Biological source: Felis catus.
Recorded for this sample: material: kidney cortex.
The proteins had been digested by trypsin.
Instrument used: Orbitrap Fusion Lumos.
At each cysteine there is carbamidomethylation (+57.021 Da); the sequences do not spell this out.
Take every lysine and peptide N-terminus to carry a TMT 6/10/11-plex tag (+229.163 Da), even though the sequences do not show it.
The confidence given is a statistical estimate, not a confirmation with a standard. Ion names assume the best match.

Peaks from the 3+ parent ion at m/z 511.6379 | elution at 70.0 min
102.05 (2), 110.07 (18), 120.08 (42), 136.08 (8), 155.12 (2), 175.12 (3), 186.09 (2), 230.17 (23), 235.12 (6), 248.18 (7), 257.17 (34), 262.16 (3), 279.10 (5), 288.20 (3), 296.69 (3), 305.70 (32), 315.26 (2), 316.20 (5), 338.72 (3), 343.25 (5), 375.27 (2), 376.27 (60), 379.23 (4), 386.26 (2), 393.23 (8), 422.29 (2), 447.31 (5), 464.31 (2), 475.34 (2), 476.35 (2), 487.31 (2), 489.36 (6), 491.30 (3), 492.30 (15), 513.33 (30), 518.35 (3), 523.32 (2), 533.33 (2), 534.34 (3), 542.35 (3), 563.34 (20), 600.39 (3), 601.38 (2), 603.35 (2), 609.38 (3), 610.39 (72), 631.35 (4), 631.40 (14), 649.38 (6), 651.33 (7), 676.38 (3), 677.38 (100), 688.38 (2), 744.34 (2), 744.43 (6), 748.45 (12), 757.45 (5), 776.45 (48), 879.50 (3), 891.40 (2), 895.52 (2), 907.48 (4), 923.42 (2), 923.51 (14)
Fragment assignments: immonium H (110.07) | immonium F (120.08) | immonium Y (136.08) | int. AN (186.09) | whole tag (230.17) | int. PH (235.12) | y2^2 (257.17) | y3^2 (305.70) | y1 (376.27) | y4^2 (379.23) | b1 (393.23) | a2 (464.31) | b2 (492.30) | y2 (513.33) | b3 (563.34) | y3 (610.39) | a4 (649.38) | b4 (677.38) | a5 (748.45) | y4 (757.45) | b5 (776.45) | a6 (895.52) | b6 (923.51)
Candidates:
1) YVANVFPHK (confidence 99%)
Modifications: only the fixed ones | Formula: C68[13C]8H115N15[15N]2O16 | Precursor mass error: +0.1 ppm | Intensity explained: 80% | Bond coverage: 8 of 8 | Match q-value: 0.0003 | Protein match: inorganic diphosphatase (PPA2, A0ABI7ZF46) | Measured neutral mass: 1531.892 Da | Residues whose order the peaks leave open: none